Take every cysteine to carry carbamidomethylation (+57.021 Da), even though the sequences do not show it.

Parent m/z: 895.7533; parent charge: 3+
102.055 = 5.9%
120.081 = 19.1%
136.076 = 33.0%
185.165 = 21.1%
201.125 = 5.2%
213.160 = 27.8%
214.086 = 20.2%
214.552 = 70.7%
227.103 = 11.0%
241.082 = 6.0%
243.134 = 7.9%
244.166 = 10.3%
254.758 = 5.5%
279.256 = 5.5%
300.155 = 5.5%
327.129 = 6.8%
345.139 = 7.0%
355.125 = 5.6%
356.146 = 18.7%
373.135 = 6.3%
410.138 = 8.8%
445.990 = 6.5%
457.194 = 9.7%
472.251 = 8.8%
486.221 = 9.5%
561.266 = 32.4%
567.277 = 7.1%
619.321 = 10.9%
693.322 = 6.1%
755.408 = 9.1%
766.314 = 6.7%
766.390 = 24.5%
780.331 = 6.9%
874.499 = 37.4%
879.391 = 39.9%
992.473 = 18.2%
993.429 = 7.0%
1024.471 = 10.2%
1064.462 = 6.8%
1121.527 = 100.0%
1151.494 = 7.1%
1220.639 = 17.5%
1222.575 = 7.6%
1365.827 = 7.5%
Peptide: IVFM(ox)DAGEIVEENTPEEFFNNPK
Estimated confidence: confident
Lower-ranked matches: none in contention
Modified residues: oxidation on M4 | Molecular formula: C120H177N27O41S | Theoretical neutral mass: 2684.2316 Da | Error: +2.4 ppm | Protein match: Probable ABC transporter ATP-binding protein PEB1C (NAMH_0585, B9L8P3) | Protein positions: 209-231 | Precursor neutral mass: 2684.238 Da
Explained peaks:
| m/z | ion |
|---|---|
| 1121.527 | y9 |
| 879.391 | b8 |
| 561.266 | y9^2 |
| 213.160 | b2 |
| 766.390 | y6 |
| 185.165 | a2 |
| 120.081 | imm. F |
| 356.146 | int(PEE) |
| 992.473 | b9 |
| 227.103 | int(PE) |
| 619.321 | y5 |
| 244.166 | y2 |
| 1024.471 | y8 |
| 457.194 | int(TPEE) |
| 472.251 | y4 |
| 410.138 | int(FM(ox)D) |
| 243.134 | int(EI) |
| 1222.575 | y10 |
| 345.139 | int(ENT) |
| 327.129 | int(ENT-H2O) |
| 373.135 | int(EEN) |
| 693.322 | b6 |
| 102.055 | imm. E |
| 355.125 | int(EEN-H2O) |
| 300.155 | int(GEI) |

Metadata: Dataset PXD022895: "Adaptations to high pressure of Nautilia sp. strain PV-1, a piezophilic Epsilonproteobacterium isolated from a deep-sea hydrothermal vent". Origin (species): Nautilia sp. PV-1. Cells lysed in Laemmli buffer with sonication and urea, SDS-PAGE gel bands trypsin-digested, peptides desalted on a precolumn and separated on a 75 µm nano column; label-free spectral counting on Q Exactive HF with nanoelectrospray. The sample: strain: PV-1; material: cells; genome: NZ_CP026530. The proteins were cleaved with trypsin. Run on Q Exactive HF.